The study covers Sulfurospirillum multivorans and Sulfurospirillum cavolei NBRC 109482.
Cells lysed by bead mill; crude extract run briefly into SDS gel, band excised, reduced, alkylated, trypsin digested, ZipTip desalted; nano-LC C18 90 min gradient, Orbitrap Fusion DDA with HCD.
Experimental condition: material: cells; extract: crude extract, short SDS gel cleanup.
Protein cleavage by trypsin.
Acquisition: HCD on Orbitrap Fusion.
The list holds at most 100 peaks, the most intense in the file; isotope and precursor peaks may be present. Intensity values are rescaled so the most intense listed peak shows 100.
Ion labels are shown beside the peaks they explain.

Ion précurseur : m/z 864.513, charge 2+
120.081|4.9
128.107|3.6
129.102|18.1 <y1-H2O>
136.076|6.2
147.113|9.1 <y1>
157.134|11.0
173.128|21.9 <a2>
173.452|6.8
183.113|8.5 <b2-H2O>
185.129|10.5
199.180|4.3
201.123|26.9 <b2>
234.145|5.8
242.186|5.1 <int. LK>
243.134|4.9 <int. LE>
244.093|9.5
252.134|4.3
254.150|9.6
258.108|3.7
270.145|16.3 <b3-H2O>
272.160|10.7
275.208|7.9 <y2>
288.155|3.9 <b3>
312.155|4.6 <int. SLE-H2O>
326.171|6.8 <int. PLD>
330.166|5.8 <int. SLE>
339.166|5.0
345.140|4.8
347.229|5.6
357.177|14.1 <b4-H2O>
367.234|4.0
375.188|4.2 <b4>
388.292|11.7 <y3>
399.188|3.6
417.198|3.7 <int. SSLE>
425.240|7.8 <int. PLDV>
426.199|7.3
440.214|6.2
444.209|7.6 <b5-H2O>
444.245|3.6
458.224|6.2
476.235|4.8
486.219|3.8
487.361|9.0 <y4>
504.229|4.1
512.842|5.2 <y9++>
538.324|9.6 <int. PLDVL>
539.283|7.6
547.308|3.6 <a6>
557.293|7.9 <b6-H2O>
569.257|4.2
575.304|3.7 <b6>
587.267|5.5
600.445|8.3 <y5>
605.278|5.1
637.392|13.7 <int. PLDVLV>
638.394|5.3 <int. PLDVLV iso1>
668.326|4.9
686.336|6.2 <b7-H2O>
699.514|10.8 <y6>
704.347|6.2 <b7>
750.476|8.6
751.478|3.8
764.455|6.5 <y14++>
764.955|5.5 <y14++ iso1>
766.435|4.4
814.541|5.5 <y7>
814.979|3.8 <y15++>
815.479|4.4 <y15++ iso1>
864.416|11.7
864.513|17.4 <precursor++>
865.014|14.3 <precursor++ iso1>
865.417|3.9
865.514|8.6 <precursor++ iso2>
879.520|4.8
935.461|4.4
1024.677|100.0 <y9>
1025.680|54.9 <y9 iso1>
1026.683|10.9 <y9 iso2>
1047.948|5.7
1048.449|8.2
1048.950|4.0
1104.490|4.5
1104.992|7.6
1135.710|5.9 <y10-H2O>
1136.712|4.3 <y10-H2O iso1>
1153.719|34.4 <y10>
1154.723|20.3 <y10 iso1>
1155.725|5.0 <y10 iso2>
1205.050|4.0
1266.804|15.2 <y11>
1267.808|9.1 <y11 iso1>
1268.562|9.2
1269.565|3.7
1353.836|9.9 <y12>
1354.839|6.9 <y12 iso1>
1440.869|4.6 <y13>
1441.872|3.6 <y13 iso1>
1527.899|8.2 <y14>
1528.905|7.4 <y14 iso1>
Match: VTSSSLEPLDVLVLKK, probability 99%
Formula: C78H138N18O25
Calculated mass: 1727.0081 Da
Intensity explained: 71%
Measured neutral mass: 1727.011 Da